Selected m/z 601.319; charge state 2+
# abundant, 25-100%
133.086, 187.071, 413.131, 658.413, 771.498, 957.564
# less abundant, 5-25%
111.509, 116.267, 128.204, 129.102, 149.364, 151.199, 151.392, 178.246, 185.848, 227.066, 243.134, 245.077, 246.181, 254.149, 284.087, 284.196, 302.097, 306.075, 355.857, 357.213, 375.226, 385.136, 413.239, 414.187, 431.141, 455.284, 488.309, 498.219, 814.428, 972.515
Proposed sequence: EDGEIGLLEVK, secure, 99%
Mods: none
Chemical formula: C52H88N12O20
Intensity explained: 71%
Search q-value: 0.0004
Neutral mass: 1200.623 Da
Residues whose order the peaks leave open: E1-D2, G6-L7, V10-K11
Peak identities:
- 129.102: y1-H2O
- 187.071: int. GE
- 227.066: b2-H2O
- 243.134: int. EI
- 245.077: b2
- 246.181: y2
- 284.087: b3-H2O
- 284.196: int. IGL
- 302.097: b3
- 357.213: y3-H2O
- 375.226: y3
- 413.131: b4-H2O
- 413.239: int. EIGL
- 431.141: b4
- 455.284: int. LLEV
- 488.309: y4
- 658.413: y6
- 771.498: y7
- 957.564: y9

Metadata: The sample was sourced from Streptococcus pneumoniae. Sample details: strain: CCUG 17113; material: intact cells (surface-shaved peptides); medium: Columbia agar with 5% horse blood; time: 18 h (stationary phase); extract: trypsin surface shaving; method: Orbitrap Fusion Lumos, DDA. Digestion enzyme: trypsin.